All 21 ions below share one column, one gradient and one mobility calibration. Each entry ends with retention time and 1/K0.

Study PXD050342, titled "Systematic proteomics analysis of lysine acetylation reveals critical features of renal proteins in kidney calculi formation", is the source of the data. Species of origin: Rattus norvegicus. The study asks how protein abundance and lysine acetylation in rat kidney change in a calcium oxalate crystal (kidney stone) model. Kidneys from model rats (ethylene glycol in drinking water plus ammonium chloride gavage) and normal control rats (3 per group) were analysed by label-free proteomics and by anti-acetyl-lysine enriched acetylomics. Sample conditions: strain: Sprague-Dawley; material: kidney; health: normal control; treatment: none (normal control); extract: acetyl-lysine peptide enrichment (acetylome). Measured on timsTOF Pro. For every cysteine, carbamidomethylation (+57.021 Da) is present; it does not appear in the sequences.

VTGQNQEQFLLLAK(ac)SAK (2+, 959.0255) RT 44.7 min; 1/K0 = 1.191
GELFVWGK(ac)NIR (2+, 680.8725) RT 48.1 min; 1/K0 = 0.985
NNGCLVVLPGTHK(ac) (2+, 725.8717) RT 38.1 min; 1/K0 = 1.009
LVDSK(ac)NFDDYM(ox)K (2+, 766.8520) RT 25.9 min; 1/K0 = 1.023
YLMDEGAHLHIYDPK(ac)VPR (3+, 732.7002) RT 37.6 min; 1/K0 = 1.031
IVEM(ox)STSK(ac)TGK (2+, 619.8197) RT 8.4 min; 1/K0 = 0.888
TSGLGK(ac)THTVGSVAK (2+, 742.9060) RT 12.8 min; 1/K0 = 1.053
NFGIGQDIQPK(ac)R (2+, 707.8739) RT 30.9 min; 1/K0 = 0.956
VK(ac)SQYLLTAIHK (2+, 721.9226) RT 31.6 min; 1/K0 = 1.048
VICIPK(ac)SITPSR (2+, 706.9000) RT 37.4 min; 1/K0 = 1.002
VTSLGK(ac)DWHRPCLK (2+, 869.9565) RT 23.4 min; 1/K0 = 1.141
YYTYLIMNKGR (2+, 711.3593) RT 36.6 min; 1/K0 = 1.003
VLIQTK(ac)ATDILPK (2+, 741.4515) RT 44.0 min; 1/K0 = 1.050
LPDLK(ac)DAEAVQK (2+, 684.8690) RT 31.2 min; 1/K0 = 0.982
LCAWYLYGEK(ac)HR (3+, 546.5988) RT 35.9 min; 1/K0 = 0.849
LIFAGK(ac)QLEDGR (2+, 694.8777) RT 37.6 min; 1/K0 = 0.996
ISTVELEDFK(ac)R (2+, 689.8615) RT 39.4 min; 1/K0 = 0.990
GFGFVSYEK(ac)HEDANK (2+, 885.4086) RT 29.8 min; 1/K0 = 1.156
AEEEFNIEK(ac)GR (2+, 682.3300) RT 25.2 min; 1/K0 = 0.964
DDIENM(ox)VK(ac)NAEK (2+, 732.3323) RT 22.8 min; 1/K0 = 0.987
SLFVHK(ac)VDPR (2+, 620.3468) RT 25.2 min; 1/K0 = 0.990